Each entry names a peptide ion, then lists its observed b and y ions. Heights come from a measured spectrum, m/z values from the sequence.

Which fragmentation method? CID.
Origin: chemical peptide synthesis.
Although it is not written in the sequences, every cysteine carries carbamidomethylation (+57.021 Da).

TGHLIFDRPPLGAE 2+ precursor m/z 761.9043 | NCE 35
1001.5051(1.00) <y(9)>;
1114.5891(0.65) <y(10)>;
682.8697(0.61) <y(12)++>;
688.3777(0.57) <b(13)++>;
522.3035(0.40) <b(5)>;
583.3086(0.34) <y(6)>;
940.4999(0.33) <b(8)>;
739.4097(0.32) <y(7)>;
854.4366(0.30) <y(8)>;
409.2194(0.27) <b(4)>;
1227.6732(0.23) <y(11)>;
652.8591(0.20) <b(12)++>;
296.1353(0.18) <b(3)>;
669.3719(0.17) <b(6)>;
1247.6896(0.12) <b(11)>;
784.3988(0.12) <b(7)>;
624.3484(0.11) <b(11)++>;
614.3402(0.07) <y(11)++>;
276.1190(0.07) <y(3)>;
711.3804(0.04) <y(13)++>;
486.2558(0.03) <y(5)>;
519.2800(0.03) <b(9)++>;
567.8063(0.03) <b(10)++>;
1037.5527(0.02) <b(9)>;
1375.7480(0.02) <b(13)>;
370.2085(0.01) <y(7)++>;
1134.6055(0.01) <b(10)>;
389.2031(0.01) <y(4)>;
501.2562(0.01) <y(9)++>;
1304.7109(0.01) <b(12)>;
219.0975(0.01) <y(2)>;
1364.7321(0.01) <y(12)>;
1421.7535(0.01) <y(13)>

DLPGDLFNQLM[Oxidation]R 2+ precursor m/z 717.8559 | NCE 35
603.8004(1.00) <y(10)++>;
677.3399(0.05) <y(5)>;
824.4083(0.04) <y(6)>;
611.3035(0.02) <b(6)>;
937.4924(0.02) <y(7)>;
1206.5936(0.02) <y(10)>;
758.3719(0.02) <b(7)>;
660.3425(0.02) <y(11)++>;
563.2970(0.01) <y(4)>;
1260.5929(0.01) <b(11)>;
435.2384(0.01) <y(3)>;
1113.5575(0.01) <b(10)>;
1000.4734(0.01) <b(9)>;
322.1544(0.01) <y(2)>;
1109.5408(0.01) <y(9)>;
872.4149(0.01) <b(8)>;
1052.5193(0.01) <y(8)>;
498.2195(0.01) <b(5)>;
383.1925(0.01) <b(4)>;
229.1183(0.01) <b(2)>;
326.1711(0.01) <b(3)>;
555.2740(0.01) <y(9)++>;
526.7633(0.01) <y(8)++>;
469.2498(0.01) <y(7)++>;
412.7078(0.01) <y(6)++>

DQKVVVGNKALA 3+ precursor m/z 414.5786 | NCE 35
573.3355(1.00) <y(6)>;
570.3246(0.74) <b(5)>;
576.8404(0.63) <b(11)++>;
672.4039(0.26) <y(7)>;
516.3140(0.21) <y(5)>;
471.2562(0.20) <b(4)>;
484.7798(0.12) <b(9)++>;
669.3930(0.12) <b(6)>;
402.2711(0.08) <y(4)>;
363.7109(0.05) <b(7)++>;
372.1878(0.04) <b(3)>;
563.8508(0.03) <y(11)++>;
435.7740(0.01) <y(9)++>;
726.4145(0.01) <b(7)>;
274.1761(0.01) <y(3)>;
840.4574(0.01) <b(8)>;
201.6392(0.01) <y(4)++>;
771.4723(0.01) <y(8)>;
420.7323(0.01) <b(8)++>;
285.6659(0.01) <b(5)++>;
186.5975(0.01) <b(3)++>;
870.5407(0.01) <y(9)>;
968.5524(0.01) <b(9)>;
1039.5895(0.01) <b(10)>

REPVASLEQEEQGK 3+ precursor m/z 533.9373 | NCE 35
441.7376(1.00) <b(8)++>;
570.2882(0.67) <b(10)++>;
718.3366(0.61) <y(6)>;
698.8388(0.59) <b(12)++>;
590.2780(0.41) <y(5)>;
461.2354(0.40) <y(4)>;
640.3413(0.34) <b(6)>;
847.3792(0.31) <y(7)>;
505.7669(0.29) <b(9)++>;
753.4254(0.29) <b(7)>;
727.3495(0.27) <b(13)++>;
634.8095(0.25) <b(11)++>;
377.2163(0.23) <b(7)++>;
204.1343(0.21) <y(2)>;
553.3093(0.19) <b(5)>;
359.6719(0.18) <y(6)++>;
332.1928(0.14) <y(3)>;
424.1932(0.12) <y(7)++>;
482.2722(0.12) <b(4)>;
882.4680(0.11) <b(8)>;
320.6743(0.06) <b(6)++>;
960.4633(0.03) <y(8)>;
657.8304(0.03) <y(12)++>;
722.3517(0.03) <y(13)++>;
383.2037(0.03) <b(3)>;
286.1510(0.02) <b(2)>;
609.3041(0.02) <y(11)++>;
277.1583(0.02) <b(5)++>;
1047.4952(0.01) <y(9)>;
1010.5266(0.01) <b(9)>;
295.6426(0.01) <y(5)++>;
1139.5691(0.01) <b(10)>;
231.1214(0.01) <y(4)++>

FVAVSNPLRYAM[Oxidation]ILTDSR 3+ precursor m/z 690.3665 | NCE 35
739.8948(1.00) <b(13)++>;
826.9249(0.96) <y(14)++>;
478.2256(0.60) <y(4)>;
591.3097(0.40) <y(5)>;
726.3874(0.35) <y(12)++>;
609.8351(0.28) <b(11)++>;
783.4089(0.25) <y(13)++>;
704.3937(0.24) <y(6)>;
851.4291(0.24) <y(7)>;
828.4614(0.21) <b(8)>;
262.1510(0.19) <y(2)>;
247.1441(0.18) <b(2)>;
377.1779(0.17) <y(3)>;
318.1812(0.13) <b(3)>;
574.3166(0.12) <b(10)++>;
904.4742(0.11) <b(16)++>;
417.2496(0.11) <b(4)>;
618.3246(0.07) <b(6)>;
683.3528(0.06) <b(12)++>;
426.2182(0.05) <y(7)++>;
504.2816(0.04) <b(5)>;
492.7849(0.04) <b(9)++>;
1218.6630(0.03) <b(11)>;
922.4662(0.03) <y(8)>;
1085.5295(0.03) <y(9)>;
984.5625(0.02) <b(9)>;
621.3190(0.02) <y(10)++>;
715.3774(0.02) <b(7)>;
1147.6259(0.02) <b(10)>;
1365.6984(0.01) <b(12)>;
677.8610(0.01) <y(11)++>;
352.7005(0.01) <y(6)++>;
543.2684(0.01) <y(9)++>;
1478.7825(0.01) <b(13)>;
296.1585(0.01) <y(5)++>;
1241.6307(0.01) <y(10)>

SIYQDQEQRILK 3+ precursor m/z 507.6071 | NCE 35
660.8489(1.00) <y(10)++>;
201.1234(0.04) <b(2)>;
579.3173(0.04) <y(9)++>;
515.2880(0.01) <y(8)++>;
457.7745(0.01) <y(7)++>;
717.3910(0.01) <y(11)++>;
492.2453(0.01) <b(4)>;
364.1867(0.01) <b(3)>;
329.2239(0.01) <y(5)++>;
393.7452(0.01) <y(6)++>;
607.2722(0.01) <b(5)>;
631.3122(0.01) <b(10)++>;
574.7702(0.01) <b(9)++>;
687.8542(0.01) <b(11)++>;
657.4406(0.01) <y(5)>;
914.5418(0.01) <y(7)>;
260.1969(0.01) <y(2)>;
147.1128(0.01) <y(1)>;
864.3734(0.01) <b(7)>;
786.4832(0.01) <y(6)>;
373.2809(0.01) <y(3)>;
187.1441(0.01) <y(3)++>;
265.1947(0.01) <y(4)++>;
1029.5687(0.01) <y(8)>;
529.3820(0.01) <y(4)>;
1148.5331(0.01) <b(9)>;
735.3308(0.01) <b(6)>

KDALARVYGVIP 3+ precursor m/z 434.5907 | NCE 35
593.8508(1.00) <b(11)++>;
537.3087(0.16) <b(10)++>;
229.1547(0.02) <y(2)>;
428.2504(0.01) <b(4)>;
494.3029(0.01) <y(9)++>;
315.1663(0.01) <b(3)>;
402.2423(0.01) <y(7)++>;
587.3350(0.01) <y(11)++>;
529.8215(0.01) <y(10)++>;
328.1979(0.01) <b(6)++>;
328.2231(0.01) <y(3)>;
754.4570(0.01) <b(7)>;
499.2875(0.01) <b(5)>;
487.7745(0.01) <b(9)++>;
244.1292(0.01) <b(2)>;
548.3079(0.01) <y(5)>;
647.3763(0.01) <y(6)>;
158.0868(0.01) <b(3)++>;
655.3886(0.01) <b(6)>;
250.1474(0.01) <b(5)++>;
1058.6357(0.01) <y(10)>;
1073.6102(0.01) <b(10)>;
437.7609(0.01) <y(8)++>;
917.5203(0.01) <b(8)>;
974.5418(0.01) <b(9)>

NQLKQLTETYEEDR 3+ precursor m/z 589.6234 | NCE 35
578.2618(1.00) <y(9)++>;
762.8807(0.70) <y(12)++>;
548.2311(0.62) <y(4)>;
528.7878(0.44) <b(9)++>;
711.2944(0.39) <y(5)>;
812.3421(0.27) <y(6)>;
419.1885(0.19) <y(3)>;
706.3386(0.19) <y(11)++>;
674.8408(0.18) <b(11)++>;
356.1508(0.18) <y(5)++>;
356.1928(0.18) <b(3)>;
243.1088(0.17) <b(2)>;
413.7427(0.16) <b(7)++>;
610.3195(0.14) <b(10)++>;
478.2640(0.14) <b(8)++>;
941.3847(0.14) <y(7)>;
406.6747(0.13) <y(6)++>;
725.4304(0.12) <b(6)>;
826.4781(0.10) <b(7)>;
521.7198(0.09) <y(8)++>;
471.1960(0.08) <y(7)++>;
955.5208(0.08) <b(8)>;
290.1459(0.07) <y(2)>;
739.3621(0.06) <b(12)++>;
484.2878(0.05) <b(4)>;
1056.5684(0.05) <b(9)>;
612.3464(0.04) <b(5)>;
1042.4324(0.04) <y(8)>;
363.2189(0.03) <b(6)++>;
796.8755(0.03) <b(13)++>;
642.2911(0.02) <y(10)++>;
175.1190(0.02) <y(1)>;
274.6192(0.01) <y(4)++>;
306.6768(0.01) <b(5)++>;
1155.5165(0.01) <y(9)>;
1219.6317(0.01) <b(10)>;
210.0979(0.01) <y(3)++>